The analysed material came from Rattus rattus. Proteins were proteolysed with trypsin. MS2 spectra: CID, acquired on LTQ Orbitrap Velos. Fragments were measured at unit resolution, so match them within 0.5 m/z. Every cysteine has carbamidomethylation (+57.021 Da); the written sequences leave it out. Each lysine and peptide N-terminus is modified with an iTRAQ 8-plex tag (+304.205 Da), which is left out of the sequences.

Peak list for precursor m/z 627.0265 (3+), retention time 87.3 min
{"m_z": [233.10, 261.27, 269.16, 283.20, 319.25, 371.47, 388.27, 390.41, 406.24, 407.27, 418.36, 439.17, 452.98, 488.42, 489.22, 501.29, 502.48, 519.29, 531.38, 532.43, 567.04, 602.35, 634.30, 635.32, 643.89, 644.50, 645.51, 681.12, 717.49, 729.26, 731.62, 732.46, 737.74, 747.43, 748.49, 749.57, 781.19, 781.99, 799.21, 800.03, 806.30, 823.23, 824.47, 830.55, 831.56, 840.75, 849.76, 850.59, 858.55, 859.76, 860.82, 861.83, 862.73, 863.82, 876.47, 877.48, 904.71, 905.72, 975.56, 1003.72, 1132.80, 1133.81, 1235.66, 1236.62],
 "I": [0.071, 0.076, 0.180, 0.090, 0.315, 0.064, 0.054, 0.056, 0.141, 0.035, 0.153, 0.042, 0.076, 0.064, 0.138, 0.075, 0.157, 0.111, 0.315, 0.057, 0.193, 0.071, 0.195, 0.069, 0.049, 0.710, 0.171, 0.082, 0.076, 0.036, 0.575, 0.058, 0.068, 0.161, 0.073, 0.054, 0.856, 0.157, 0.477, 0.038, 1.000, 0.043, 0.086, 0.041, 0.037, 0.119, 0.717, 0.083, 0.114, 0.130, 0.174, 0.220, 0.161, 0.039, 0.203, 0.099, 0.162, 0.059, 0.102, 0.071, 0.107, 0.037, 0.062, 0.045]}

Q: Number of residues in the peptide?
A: Residues: 13.

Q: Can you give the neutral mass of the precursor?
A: 1878.058 Da, which is the difference m/z − 1.00728 multiplied by 3.

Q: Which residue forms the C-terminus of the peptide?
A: Y, tyrosine.

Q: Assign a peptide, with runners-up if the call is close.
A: LILPYVELDLHSY (prob. 90%)

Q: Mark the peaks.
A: {"y2": 269.16, "y3-H2O": 388.27, "a1": 390.41, "y3": 406.24, "y3 isotope": 407.27, "b1": 418.36, "y8²⁺": 488.42, "y4-H2O": 501.29, "b6²⁺": 502.48, "y4": 519.29, "b2": 531.38, "b2 isotope": 532.43, "b7²⁺": 567.04, "y5": 634.30, "y5 isotope": 635.32, "b3": 644.50, "b3 isotope": 645.51, "b9²⁺": 681.12, "y12²⁺": 731.62, "b10²⁺": 737.74, "y6": 747.43, "y6 isotope": 748.49, "b11²⁺": 806.30, "b12-H2O²⁺": 840.75, "b12²⁺": 849.76, "y7": 876.47, "y7 isotope": 877.48, "b5": 904.71, "b5 isotope": 905.72, "y8": 975.56, "b6": 1003.72, "b7": 1132.80, "b7 isotope": 1133.81, "y10": 1235.66, "y10 isotope": 1236.62}

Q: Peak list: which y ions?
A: y2, y3, y4, y5, y6, y7, y8, y10 and y12.

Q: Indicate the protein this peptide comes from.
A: Isocitrate dehydrogenase [NADP] cytoplasmic (Idh1, P41562, Rattus norvegicus), residues 30 to 42.

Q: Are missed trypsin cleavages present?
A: No, none.